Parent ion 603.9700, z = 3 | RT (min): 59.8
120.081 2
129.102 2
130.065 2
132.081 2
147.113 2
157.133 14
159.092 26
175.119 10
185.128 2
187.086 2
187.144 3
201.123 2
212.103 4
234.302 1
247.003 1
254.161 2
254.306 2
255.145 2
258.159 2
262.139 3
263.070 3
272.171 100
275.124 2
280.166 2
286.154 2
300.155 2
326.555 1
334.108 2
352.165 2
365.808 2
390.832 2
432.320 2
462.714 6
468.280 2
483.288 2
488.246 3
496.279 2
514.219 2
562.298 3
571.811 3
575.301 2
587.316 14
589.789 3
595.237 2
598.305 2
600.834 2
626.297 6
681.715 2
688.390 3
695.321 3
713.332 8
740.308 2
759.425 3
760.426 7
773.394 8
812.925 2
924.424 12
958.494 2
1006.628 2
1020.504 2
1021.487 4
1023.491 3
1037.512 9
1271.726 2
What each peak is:
175.119 → y1
272.171 → y2
488.246 → y4
587.316 → y5
773.394 → y6
626.297 → b5
713.332 → b6
924.424 → b8
462.714 → b8 2+
1037.512 → b9
254.161 → y2-H2O
255.145 → y2-NH3
562.298 → b5-CH4SO
695.321 → b6-H2O
598.305 → a5
201.123 → internal-IS
212.103 → internal-PN
258.159 → internal-WV-CO
263.070 → internal-M(ox)D
286.154 → internal-WV
159.092 → immonium W
Peptide call: IM(ox)DHISPNLWVTDPR
Certainty: very high
Also possible: nothing close
Molecular formula: C80H124N22O24S; Monoisotopic mass: 1808.8880 Da; From protein: NYN domain-containing protein (THSYN_27910, A0A2K8UFL8); Position in protein: 204-218; Species: Candidatus Thiodictyon; Residues whose order the peaks leave open: I1-I5, P7-N8, T12-D13

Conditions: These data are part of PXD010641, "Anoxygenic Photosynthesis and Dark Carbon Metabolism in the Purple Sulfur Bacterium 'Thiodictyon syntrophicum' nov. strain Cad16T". Origin (species): Candidatus Thiodictyon syntrophicum str. Cad16. Purple sulfur bacterium str. Cad16T cultures were incubated in dialysis bags in the Lake Cadagno chemocline for three months. Samples were taken during day (light) and night (dark) to compare the proteome by label-free quantitative proteomics. Digest: trypsin. The spectra come from Q Exactive, and fragmentation was by HCD.